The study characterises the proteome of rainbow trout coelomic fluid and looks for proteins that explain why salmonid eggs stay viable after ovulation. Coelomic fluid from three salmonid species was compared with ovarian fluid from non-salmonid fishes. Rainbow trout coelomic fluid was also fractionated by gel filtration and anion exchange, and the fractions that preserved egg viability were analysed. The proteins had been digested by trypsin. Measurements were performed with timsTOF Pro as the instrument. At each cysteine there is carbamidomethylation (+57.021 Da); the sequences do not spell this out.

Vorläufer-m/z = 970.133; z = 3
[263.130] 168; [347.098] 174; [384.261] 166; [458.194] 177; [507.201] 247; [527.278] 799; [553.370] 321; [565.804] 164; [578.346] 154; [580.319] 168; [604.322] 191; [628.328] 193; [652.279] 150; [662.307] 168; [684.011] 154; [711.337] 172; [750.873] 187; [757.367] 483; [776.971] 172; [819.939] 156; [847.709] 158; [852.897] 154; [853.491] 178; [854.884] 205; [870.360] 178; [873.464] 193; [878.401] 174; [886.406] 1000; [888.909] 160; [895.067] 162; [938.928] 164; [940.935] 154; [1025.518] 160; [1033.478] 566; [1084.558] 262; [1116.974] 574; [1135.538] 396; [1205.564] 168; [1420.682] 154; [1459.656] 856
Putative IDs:
1. VIILNNWEMCADMLATFEETPDPAK [very likely]
Formula: C128H198N30O41S3; Monoisotopic mass: 2907.3493 Da; Bonds covered: 9 of 24; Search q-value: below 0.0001; Neutral mass: 2907.377 Da
Fragment ions: 886.406: y8; 1459.656: b12; 527.278: y5; 1033.478: y9; 757.367: y7; 553.370: b5; 628.328: y6; 853.491: b7; 347.098: internal CAD; 1205.564: y11